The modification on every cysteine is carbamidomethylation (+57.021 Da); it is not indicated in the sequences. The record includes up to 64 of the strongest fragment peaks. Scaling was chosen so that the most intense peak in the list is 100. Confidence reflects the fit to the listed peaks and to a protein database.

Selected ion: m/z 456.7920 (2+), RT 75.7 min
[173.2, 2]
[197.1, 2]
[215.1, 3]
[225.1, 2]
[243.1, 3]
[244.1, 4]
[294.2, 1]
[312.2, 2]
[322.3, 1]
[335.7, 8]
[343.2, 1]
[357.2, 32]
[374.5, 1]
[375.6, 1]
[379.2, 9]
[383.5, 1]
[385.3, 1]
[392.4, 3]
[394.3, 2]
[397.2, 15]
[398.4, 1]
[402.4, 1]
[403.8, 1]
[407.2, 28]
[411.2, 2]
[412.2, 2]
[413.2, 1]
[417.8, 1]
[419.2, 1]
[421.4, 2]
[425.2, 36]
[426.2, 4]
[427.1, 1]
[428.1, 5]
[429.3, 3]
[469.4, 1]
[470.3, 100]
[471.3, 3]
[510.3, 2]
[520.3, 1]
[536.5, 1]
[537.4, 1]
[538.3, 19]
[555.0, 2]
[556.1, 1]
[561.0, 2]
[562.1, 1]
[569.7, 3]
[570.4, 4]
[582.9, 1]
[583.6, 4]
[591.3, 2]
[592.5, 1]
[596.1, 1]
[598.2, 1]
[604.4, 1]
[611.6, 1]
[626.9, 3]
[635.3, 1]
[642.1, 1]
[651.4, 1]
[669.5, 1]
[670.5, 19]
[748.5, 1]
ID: EISILPLK (confidence 0.99)
Formula: C43H77N9O12 | Monoisotopic mass: 911.5692 Da | Precursor mass error: +0.3 ppm | Intensity explained: 63% | Bonds covered: 4 of 7 | From protein: Protein translocase subunit SecY (secY, Q601J5) | Protein's organism: Mesomycoplasma hyopneumoniae
Fragment matches: 470.3: y4, 425.2: b4-H2O, 357.2: y3, 670.5: y6, 538.3: b5-H2O, 335.7: y6++, 426.2: b4-H2O 13C, 471.3: y4 13C, 392.4: y7++, 215.1: a2, 243.1: b2

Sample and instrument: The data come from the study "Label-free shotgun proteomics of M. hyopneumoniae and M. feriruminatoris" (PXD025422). The study's record names Mesomycoplasma hyopneumoniae 232 and Mycoplasma feriruminatoris. Recorded for this sample: strain: 232; material: cells; medium: Hayflick medium without glucose with 0.5% sodium pyruvate; time: 48 h growth. The digestion used trypsin. Fragmentation was carried out by CID, with LTQ Orbitrap Velos as the instrument. The fragment scans are low resolution (about ±0.5 m/z).